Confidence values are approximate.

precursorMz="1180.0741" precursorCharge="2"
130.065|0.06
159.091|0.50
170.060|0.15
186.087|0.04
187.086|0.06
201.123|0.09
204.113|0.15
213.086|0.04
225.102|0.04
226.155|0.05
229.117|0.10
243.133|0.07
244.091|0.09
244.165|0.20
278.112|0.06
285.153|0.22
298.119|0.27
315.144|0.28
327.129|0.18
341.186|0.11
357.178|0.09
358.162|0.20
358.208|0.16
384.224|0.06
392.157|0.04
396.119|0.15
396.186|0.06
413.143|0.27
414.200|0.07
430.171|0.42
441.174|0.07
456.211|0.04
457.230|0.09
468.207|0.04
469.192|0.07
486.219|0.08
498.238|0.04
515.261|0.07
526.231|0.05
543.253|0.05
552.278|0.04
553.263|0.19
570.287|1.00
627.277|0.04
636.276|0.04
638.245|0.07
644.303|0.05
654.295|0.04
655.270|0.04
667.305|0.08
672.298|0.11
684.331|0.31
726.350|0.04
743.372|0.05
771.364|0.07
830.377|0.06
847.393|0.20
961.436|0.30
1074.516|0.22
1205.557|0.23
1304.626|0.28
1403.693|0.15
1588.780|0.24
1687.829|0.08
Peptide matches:
1) WQDLEVGQVVMLNYNPDNPK, probability 99%
Modifications: none | Molecular formula: C105H159N27O33S | Backbone bonds with an ion: 15 of 19 | Order not shown by the fragments: W1-Q2, G7-Q8, P16-D17, P19-K20
Labelled peaks:
130.065|0.06 none
159.091|0.50 imm. W
170.060|0.15 none
186.087|0.04 GQ internal
187.086|0.06 none
201.123|0.09 DL-CO internal
204.113|0.15 none
213.086|0.04 PD internal
225.102|0.04 none
226.155|0.05 y(2)-H2O
229.117|0.10 DL internal
243.133|0.07 LE internal
244.091|0.09 QD internal
244.165|0.20 y(2)
278.112|0.06 NY internal
285.153|0.22 VGQ internal
298.119|0.27 b(2)-NH3
315.144|0.28 b(2)
327.129|0.18 NPD internal
341.186|0.11 none
357.178|0.09 QDL internal
358.162|0.20 DLE internal
358.208|0.16 y(3)
384.224|0.06 VGQV internal
392.157|0.04 NYN internal
396.119|0.15 none
396.186|0.06 none
413.143|0.27 b(3)-NH3
414.200|0.07 EVGQ internal
430.171|0.42 b(3)
441.174|0.07 NPDN internal
456.211|0.04 y(4)-NH3
457.230|0.09 DLEV internal
468.207|0.04 none
469.192|0.07 none
486.219|0.08 QDLE internal
498.238|0.04 none
515.261|0.07 a(4)
526.231|0.05 b(4)-NH3
543.253|0.05 b(4)
552.278|0.04 y(5)-H2O
553.263|0.19 y(5)-NH3
570.287|1.00 y(5)
627.277|0.04 none
636.276|0.04 none
638.245|0.07 none
644.303|0.05 y(11)-NH3(2+)
654.295|0.04 none
655.270|0.04 b(5)-NH3
667.305|0.08 y(6)-NH3
672.298|0.11 b(5)
684.331|0.31 y(6)
726.350|0.04 none
743.372|0.05 a(6)
771.364|0.07 b(6)
830.377|0.06 none
847.393|0.20 y(7)
961.436|0.30 y(8)
1074.516|0.22 y(9)
1205.557|0.23 y(10)
1304.626|0.28 y(11)
1403.693|0.15 y(12)
1588.780|0.24 y(14)
1687.829|0.08 y(15)

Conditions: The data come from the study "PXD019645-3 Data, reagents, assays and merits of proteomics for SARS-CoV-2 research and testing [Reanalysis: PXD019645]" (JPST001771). The protease used was trypsin. The instrument in this experiment was Orbitrap Fusion Lumos.